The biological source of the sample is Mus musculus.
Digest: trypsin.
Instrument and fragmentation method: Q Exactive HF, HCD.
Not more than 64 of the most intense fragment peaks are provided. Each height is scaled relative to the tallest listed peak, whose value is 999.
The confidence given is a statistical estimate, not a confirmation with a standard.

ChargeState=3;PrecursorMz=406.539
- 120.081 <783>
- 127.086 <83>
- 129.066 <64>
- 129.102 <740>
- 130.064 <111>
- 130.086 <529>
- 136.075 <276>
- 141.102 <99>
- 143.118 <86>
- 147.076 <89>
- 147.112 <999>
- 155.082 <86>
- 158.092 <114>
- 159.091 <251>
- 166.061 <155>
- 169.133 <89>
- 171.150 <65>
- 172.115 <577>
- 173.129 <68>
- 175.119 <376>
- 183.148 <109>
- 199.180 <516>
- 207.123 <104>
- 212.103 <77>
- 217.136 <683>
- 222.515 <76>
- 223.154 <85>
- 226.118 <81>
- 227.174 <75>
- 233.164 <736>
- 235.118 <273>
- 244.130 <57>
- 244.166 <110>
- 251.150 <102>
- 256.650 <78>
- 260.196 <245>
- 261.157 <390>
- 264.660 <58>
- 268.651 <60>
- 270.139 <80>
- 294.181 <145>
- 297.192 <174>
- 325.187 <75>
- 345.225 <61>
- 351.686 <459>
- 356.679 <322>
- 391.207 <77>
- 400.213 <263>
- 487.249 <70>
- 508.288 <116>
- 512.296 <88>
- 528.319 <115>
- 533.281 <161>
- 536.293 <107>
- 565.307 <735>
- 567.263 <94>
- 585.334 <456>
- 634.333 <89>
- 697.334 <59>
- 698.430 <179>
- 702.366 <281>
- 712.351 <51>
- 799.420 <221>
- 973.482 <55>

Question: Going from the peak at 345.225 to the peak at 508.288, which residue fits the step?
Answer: That is a gap of 163.063, so it matches tyrosine (Y) (residue mass 163.063).

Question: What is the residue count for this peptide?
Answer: The peptide has 11 residues.

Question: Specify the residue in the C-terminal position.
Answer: The residue is arginine (R).

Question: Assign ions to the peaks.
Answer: y1 = 175.119; y3 = 345.225; y4 = 508.288; y5 = 565.307; y6 = 702.366; y6++ = 351.686; y7 = 799.420; y7++ = 400.213; y9 = 973.482; y9++ = 487.249; y1-NH3 = 158.092; a2 = 217.136; imm(Y) = 136.075

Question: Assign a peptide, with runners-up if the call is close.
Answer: {"MISSPHGYGIR": "99%"}

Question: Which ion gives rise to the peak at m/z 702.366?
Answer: The identity of the m/z 702.366 peak is y6: the last 6 residues (HGYGIR), charge 1+.

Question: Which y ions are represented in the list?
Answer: y1, y3, y4, y5, y6, y7 and y9.